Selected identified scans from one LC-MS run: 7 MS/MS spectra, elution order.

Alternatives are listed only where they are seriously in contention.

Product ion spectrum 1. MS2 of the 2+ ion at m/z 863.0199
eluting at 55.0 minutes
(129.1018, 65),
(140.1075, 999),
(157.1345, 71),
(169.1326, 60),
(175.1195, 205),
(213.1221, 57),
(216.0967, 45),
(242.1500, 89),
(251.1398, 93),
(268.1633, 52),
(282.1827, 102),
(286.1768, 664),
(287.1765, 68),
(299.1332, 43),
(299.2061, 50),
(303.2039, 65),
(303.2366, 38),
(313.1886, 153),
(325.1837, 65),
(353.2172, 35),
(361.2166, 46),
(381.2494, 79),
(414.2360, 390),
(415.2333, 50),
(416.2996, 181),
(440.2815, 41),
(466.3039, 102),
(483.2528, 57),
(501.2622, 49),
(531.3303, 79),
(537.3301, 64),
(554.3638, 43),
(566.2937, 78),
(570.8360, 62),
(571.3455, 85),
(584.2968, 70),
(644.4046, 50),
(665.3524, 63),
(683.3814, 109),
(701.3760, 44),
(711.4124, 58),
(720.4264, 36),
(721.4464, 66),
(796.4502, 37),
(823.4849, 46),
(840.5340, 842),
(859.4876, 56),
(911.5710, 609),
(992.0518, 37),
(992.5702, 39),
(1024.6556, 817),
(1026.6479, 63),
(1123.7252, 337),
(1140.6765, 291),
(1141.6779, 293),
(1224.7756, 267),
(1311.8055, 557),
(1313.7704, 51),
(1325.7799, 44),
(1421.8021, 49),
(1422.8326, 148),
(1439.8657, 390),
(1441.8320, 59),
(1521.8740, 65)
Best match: TK(prop)QSTVLAPVIDLKR
Confidence in the match: 90%
Alternative assignments: none
Calculated monoisotopic mass: 1724.0196 Da | Error: +3.3 ppm | Precursor neutral mass: 1724.025 Da
Fragment assignments: y1 (175.1195); y3 (416.2996); y4 (531.3303); y7 (840.5340); y8 (911.5710); y9 (1024.6556); y10 (1123.7252); y11 (1224.7756); y12 (1311.8055); y13 (1439.8657); b2 (286.1768); b3 (414.2360); b13 (1422.8326); b2-H2O (268.1633); b4-H2O (483.2528); b6-H2O (683.3814); int. QS (216.0967); int. LAP (282.1827); int. K(prop)Q (313.1886); int. VLAP (381.2494)

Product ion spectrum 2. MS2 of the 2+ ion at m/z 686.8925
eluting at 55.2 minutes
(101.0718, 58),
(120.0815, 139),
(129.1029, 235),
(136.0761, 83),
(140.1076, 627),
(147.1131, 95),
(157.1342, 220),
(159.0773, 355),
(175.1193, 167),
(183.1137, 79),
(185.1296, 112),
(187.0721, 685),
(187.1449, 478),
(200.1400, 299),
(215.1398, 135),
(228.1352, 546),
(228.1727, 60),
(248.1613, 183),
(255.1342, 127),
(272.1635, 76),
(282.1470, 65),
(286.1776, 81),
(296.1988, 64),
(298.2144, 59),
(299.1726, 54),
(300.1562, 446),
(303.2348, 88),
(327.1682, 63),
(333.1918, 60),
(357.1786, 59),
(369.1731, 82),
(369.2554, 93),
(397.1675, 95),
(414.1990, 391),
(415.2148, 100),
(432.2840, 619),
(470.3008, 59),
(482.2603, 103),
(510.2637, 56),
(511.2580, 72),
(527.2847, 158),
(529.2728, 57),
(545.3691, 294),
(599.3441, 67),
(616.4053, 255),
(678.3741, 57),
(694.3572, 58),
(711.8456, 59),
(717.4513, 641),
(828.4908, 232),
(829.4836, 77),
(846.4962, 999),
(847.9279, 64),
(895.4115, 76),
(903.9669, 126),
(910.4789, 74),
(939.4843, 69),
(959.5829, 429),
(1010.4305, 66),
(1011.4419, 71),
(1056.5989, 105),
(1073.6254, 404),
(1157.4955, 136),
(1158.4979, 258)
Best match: DALNIETAIK(prop)TK
Confidence in the match: 90%
Alternative assignments: none
Calculated monoisotopic mass: 1371.7609 Da | Error: +6.9 ppm | Precursor neutral mass: 1371.770 Da
Fragment assignments: y1 (147.1131); y2 (248.1613); y3 (432.2840); y4 (545.3691); y5 (616.4053); y6 (717.4513); y7 (846.4962); y8 (959.5829); y9 (1073.6254); b2 (187.0721); b3 (300.1562); b4 (414.1990); b5 (527.2847); y1-H2O (129.1029); y7-H2O (828.4908); y9-NH3 (1056.5989); b3-H2O (282.1470); a2 (159.0773); a3 (272.1635); precursor-NH3 2+ (678.3741); int. AL-CO (157.1342); int. AL (185.1296); int. LN-CO (200.1400); int. LN (228.1352); int. K(prop)T (286.1776); int. IK(prop) (298.2144); int. ALN (299.1726); int. NIE (357.1786); int. TAIK(prop) (470.3008)

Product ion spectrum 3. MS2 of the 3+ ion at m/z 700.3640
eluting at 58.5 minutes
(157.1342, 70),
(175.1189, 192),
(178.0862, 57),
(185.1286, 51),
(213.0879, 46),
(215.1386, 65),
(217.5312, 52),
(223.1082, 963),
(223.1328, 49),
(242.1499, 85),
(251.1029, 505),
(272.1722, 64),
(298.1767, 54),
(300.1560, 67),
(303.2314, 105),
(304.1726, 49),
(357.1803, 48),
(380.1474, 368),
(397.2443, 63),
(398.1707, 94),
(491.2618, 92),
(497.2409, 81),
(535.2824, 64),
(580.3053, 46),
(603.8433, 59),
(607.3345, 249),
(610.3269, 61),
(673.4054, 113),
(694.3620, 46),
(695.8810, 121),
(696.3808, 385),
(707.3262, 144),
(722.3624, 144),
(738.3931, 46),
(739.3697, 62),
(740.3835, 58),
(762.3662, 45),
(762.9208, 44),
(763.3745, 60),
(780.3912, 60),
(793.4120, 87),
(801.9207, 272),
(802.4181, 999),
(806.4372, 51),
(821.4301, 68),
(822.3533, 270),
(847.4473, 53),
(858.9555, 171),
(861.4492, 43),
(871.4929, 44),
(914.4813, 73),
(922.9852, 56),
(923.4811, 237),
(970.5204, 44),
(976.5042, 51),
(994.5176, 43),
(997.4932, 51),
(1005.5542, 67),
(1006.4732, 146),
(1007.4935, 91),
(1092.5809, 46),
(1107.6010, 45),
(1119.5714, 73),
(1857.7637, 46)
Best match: LQDFKSFLLK(prop)DSETSQR selected as M+1
Confidence in the match: 90%
Alternative assignments: none
Calculated monoisotopic mass: 2097.0742 Da | Precursor neutral mass: 2098.070 Da (M+1 peak)
Fragment assignments: y1 (175.1189); y4 (491.2618); y6 (707.3262); y7 (822.3533); y8 (1006.4732); y9 (1119.5714); b2 (242.1499); b3 (357.1803); b11 2+ (696.3808); precursor-NH3 3+ (694.3620)

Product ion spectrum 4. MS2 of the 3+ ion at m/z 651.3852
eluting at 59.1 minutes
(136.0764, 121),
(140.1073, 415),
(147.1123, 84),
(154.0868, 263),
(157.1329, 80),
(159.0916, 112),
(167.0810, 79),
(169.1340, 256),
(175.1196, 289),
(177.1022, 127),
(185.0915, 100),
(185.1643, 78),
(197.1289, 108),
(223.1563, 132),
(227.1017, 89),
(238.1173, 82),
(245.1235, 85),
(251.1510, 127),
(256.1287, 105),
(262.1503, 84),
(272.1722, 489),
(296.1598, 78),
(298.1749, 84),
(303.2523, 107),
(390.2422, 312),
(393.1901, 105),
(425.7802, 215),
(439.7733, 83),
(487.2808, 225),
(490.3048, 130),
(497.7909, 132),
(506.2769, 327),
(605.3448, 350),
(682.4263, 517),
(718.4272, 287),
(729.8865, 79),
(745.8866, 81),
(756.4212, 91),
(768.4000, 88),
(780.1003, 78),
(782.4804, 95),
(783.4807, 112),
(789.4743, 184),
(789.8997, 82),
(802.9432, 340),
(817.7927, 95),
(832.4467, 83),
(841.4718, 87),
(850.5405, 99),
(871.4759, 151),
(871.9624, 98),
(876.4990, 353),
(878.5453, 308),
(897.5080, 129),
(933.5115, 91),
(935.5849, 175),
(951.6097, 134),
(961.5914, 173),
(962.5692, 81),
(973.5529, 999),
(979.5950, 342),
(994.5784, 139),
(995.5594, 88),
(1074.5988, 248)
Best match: VLRK(prop)EPVTPSALVLMSR
Confidence in the match: 90%
Alternative assignments: none
Calculated monoisotopic mass: 1951.1289 Da | Error: +2.5 ppm | Precursor neutral mass: 1951.134 Da
Fragment assignments: y1 (175.1196); y2 (262.1503); y3 (393.1901); y4 (506.2769); y5 (605.3448); y6 (718.4272); y7 (789.4743); y8 (876.4990); y9 (973.5529); y9 2+ (487.2808); y10 (1074.5988); b5 (682.4263); b6 2+ (390.2422); b7 (878.5453); b7 2+ (439.7733); b8 (979.5950); b8 2+ (490.3048); y2-NH3 (245.1235); b8-H2O (961.5914); b8-NH3 (962.5692); a2 (185.1643); int. PS-H2O (167.0810); int. PV-CO (169.1340); int. PS (185.0915); int. PV (197.1289); int. EP (227.1017); int. PSA-H2O (238.1173); int. PSA (256.1287); int. PVT (298.1749)

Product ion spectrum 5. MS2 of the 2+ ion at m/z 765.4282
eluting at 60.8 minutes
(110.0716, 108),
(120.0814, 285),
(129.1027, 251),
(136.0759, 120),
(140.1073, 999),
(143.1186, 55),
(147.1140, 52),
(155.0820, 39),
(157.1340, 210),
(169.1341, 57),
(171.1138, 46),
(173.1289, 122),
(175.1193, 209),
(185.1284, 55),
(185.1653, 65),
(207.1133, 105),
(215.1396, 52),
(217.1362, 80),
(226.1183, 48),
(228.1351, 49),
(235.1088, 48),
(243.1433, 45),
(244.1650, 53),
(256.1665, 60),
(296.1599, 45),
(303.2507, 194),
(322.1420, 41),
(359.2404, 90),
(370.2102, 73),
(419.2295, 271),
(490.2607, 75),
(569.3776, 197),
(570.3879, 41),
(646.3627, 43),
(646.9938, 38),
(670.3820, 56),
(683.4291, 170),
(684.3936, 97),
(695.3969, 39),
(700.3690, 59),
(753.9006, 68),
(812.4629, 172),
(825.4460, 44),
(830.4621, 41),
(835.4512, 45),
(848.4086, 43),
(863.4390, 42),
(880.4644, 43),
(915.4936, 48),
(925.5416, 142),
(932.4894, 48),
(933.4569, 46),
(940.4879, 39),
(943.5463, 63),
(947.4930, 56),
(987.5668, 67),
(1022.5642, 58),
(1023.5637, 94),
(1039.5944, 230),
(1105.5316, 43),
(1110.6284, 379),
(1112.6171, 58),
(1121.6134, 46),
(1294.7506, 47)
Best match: SFK(prop)ANLENPIRLA selected as M+1
Confidence in the match: 90%
Alternative assignments: none
Calculated monoisotopic mass: 1527.8409 Da | Precursor neutral mass: 1528.842 Da (M+1 peak)
Fragment assignments: y3 (359.2404); y5 (569.3776); y7 (812.4629); y8 (925.5416); y9 (1039.5944); y10 (1110.6284); y11 (1294.7506); b2 (235.1088); b3 (419.2295); y2-H2O (185.1284); y9-NH3 (1022.5642); b6-NH3 (700.3690); a2 (207.1133); int. K(prop)AN (370.2102); F immonium (120.0814); y9-NH3 iso1 (1023.5637)

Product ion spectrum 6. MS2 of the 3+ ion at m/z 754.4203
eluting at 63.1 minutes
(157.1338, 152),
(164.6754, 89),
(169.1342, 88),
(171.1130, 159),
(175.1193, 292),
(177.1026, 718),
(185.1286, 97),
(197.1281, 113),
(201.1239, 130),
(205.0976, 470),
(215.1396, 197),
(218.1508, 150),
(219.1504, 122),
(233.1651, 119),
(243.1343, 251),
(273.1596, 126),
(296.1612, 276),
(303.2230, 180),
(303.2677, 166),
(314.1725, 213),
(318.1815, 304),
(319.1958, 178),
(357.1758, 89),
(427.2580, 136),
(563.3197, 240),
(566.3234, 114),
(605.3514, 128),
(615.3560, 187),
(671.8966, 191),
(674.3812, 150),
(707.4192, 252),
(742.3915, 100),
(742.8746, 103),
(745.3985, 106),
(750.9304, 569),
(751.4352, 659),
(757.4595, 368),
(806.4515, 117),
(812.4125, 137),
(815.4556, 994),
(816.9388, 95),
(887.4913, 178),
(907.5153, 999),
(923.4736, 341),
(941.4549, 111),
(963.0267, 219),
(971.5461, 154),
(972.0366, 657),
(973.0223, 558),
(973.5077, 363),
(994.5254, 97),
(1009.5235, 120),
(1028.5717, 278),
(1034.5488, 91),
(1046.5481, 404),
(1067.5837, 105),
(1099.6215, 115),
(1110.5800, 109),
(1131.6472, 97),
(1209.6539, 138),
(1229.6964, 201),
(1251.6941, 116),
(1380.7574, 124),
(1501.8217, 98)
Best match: GFLEK(prop)ESAIVSRPLNPFTAK selected as M+1
Confidence in the match: 90%
Alternative assignments: none
Calculated monoisotopic mass: 2259.2263 Da | Precursor neutral mass: 2260.239 Da (M+1 peak)
Fragment assignments: y2 (218.1508); y3 (319.1958); y5 (563.3197); y8 (887.4913); y11 (1229.6964); y11 2+ (615.3560); y12 2+ (671.8966); y13 2+ (707.4192); y14 2+ (750.9304); y15 2+ (815.4556); y16 2+ (907.5153); y17 2+ (972.0366); y18 2+ (1028.5717); b2 (205.0976); b3 (318.1815); y2-NH3 (201.1239); y5-H2O 2+ (273.1596); y15-H2O 2+ (806.4515); b17-NH3 2+ (963.0267); a2 (177.1026); int. AI-CO (157.1338); int. AI (185.1286); int. LE-CO (215.1396); int. LE (243.1343); int. EK(prop)-H2O (296.1612); int. EK(prop) (314.1725); int. LEK(prop) (427.2580); y14 2+ iso1 (751.4352)

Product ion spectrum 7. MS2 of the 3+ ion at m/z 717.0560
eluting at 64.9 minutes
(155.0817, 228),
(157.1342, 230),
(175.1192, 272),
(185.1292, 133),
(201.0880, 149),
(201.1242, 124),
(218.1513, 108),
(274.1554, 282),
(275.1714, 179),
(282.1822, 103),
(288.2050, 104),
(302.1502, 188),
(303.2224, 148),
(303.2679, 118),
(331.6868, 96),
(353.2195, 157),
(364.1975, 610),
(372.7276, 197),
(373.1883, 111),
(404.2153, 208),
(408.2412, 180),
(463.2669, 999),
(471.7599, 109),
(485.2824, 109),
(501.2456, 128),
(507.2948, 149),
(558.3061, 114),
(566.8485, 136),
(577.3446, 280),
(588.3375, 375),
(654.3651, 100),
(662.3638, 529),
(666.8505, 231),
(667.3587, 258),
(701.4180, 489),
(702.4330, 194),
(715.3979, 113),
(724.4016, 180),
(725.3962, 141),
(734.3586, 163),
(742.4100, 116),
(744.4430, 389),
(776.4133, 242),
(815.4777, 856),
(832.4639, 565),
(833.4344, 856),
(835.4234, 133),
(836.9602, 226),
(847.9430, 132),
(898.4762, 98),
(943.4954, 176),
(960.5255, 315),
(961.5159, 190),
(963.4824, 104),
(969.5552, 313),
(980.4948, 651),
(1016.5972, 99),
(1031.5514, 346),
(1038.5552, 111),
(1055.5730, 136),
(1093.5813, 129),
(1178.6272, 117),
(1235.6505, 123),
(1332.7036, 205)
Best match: ALANSK(prop)TIAEIFGNPNYLR selected as M+1
Confidence in the match: 90%
Alternative assignments: none
Calculated monoisotopic mass: 2147.1375 Da | Precursor neutral mass: 2148.146 Da (M+1 peak)
Fragment assignments: y1 (175.1192); y2 (288.2050); y5 (662.3638); y5 2+ (331.6868); y6 (776.4133); y7 (833.4344); y8 (980.4948); y9 (1093.5813); b2 (185.1292); b7 (742.4100); b10 (1055.5730); y8-NH3 (963.4824); b7-H2O (724.4016); b7-NH3 (725.3962); b10-NH3 (1038.5552); a2 (157.1342)

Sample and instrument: The biological material was derived from Homo sapiens. Sample details: strain: U2OS; material: cells (histone gel bands from total extract). Protein digestion was performed with trypsin. The spectra come from Q Exactive HF, and fragmentation was by HCD.